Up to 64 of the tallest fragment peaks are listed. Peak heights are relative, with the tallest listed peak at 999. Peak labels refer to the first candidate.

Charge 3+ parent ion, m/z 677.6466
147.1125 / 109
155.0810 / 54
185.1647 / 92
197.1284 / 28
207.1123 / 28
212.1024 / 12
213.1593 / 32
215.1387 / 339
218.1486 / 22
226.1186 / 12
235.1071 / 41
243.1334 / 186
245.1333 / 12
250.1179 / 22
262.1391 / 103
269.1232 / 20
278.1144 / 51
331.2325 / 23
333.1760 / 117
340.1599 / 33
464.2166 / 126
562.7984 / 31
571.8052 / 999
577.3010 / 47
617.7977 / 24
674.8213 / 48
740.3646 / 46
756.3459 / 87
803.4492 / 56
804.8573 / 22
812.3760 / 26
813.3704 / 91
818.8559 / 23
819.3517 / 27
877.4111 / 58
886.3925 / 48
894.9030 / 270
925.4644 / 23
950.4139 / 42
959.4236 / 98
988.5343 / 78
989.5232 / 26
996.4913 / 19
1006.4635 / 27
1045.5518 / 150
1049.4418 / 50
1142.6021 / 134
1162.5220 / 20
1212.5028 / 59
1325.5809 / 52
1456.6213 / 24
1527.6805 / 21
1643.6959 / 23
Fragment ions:
* 147.1125 = y1
* 262.1391 = y2
* 333.1760 = y3
* 464.2166 = y4
* 577.3010 = y5
* 740.3646 = y6
* 617.7977 = y10 2+
* 674.8213 = y11 2+
* 756.3459 = y12 2+
* 813.3704 = y13 2+
* 894.9030 = y14 2+
* 959.4236 = y15 2+
* 243.1334 = b2
* 804.8573 = y13-NH3 2+
* 886.3925 = y14-NH3 2+
* 950.4139 = y15-H2O 2+
* 215.1387 = a2
* 245.1333 = int. IM
* 250.1179 = int. YN-CO
* 278.1144 = int. YN
Likeliest peptide: LEYNYNSH(cam)NVYIMADK 70%
Neutral mass: 2029.918 Da

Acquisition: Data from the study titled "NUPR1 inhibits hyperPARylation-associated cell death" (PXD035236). Source organism: Homo sapiens. Experimental condition: strain: MiaPaCa-2; material: cell lysate immunoprecipitate; genotype: GFP-NUPR1 overexpression; treatment: control (complete DMEM); time: 24 h; extract: anti-GFP immunoprecipitation (GFP-Trap). Digestion was done with trypsin. Fragment spectra were generated by HCD and measured on Q Exactive Plus.